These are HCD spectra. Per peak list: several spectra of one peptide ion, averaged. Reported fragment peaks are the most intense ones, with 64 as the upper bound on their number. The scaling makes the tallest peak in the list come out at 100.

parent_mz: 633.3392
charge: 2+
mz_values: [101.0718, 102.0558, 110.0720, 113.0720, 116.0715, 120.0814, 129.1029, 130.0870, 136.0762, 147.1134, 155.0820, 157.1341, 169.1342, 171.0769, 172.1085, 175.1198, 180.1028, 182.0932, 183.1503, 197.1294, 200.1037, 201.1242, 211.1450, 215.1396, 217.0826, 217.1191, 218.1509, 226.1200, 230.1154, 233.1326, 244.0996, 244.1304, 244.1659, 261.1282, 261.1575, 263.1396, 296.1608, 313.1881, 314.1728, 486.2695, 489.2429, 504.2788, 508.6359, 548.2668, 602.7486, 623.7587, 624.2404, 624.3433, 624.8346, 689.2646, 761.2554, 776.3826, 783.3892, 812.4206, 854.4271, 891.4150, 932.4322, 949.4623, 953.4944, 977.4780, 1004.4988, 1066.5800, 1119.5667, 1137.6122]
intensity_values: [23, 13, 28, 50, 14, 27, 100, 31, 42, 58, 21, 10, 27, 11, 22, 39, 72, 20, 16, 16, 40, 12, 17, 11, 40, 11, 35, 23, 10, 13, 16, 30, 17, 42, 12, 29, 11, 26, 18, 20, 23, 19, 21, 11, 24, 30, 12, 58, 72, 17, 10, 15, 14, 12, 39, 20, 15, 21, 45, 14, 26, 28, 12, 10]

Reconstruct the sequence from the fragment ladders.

Since the precursor at m/z 633.3392 has charge 2+, its neutral mass is 1264.664 Da.

From the C-terminus, the y series, with water plus one proton (19.018) as its origin:
y1 147.1134: +128.0956 = K
y2 218.1509: +71.0375 = A
y 783.3892: +565.2383 = an unresolved gap
y 854.4271: +71.0379 = A
y 953.4944: +99.0673 = V
y 1066.5800: +113.0856 = L/I
y 1137.6122: +71.0322 = A
Difference between MH+ and the last y ion: 128.06 = Q

b series | from N-terminus | start H+ (1.007):
b2 200.1037: +199.0964 = a gap that may be A + Q (this step gives no order)
b3 313.1881: +113.0844 = L/I
b 949.4623: +636.2742 = an unresolved gap
b 1119.5667: +170.1044 = a gap that may be A + V, or G + L/I (this step gives no order)
What is left from the last b ion to MH+ less water: 128.09 = K

Joining the ladders at b 949.4623 and y 783.3892: 466.17 = an unresolved gap
Joining the ladders at b 949.4623 and y 218.1509: 99.07 = V

The steps fix QALVA{466.17}VAK, where a mass stands for residues that they leave open. Mass does not tell L from I, so L stands for either.

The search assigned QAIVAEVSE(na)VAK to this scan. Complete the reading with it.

466.17: EVSE(na), 466.168 by calculation
Total: 1264.664 Da calculated, 1264.664 Da from the precursor.

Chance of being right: 0.99
Labelled peaks:
147.1134 → y1+
218.1509 → y2+
783.3892 → y7+
854.4271 → y8+
953.4944 → y9+
1066.5800 → y10+
1137.6122 → y11+
200.1037 → b2+
313.1881 → b3+
949.4623 → b9+
1119.5667 → b11+
129.1029 → y1-H2O+
130.0870 → y1-NH3+
201.1242 → y2-NH3+
182.0932 → b2-H2O+
296.1608 → b3-NH3+
932.4322 → b9-NH3+
101.0718 → a1+
172.1085 → a2+
624.8346 → precursor-NH3++
102.0558 → Imm-E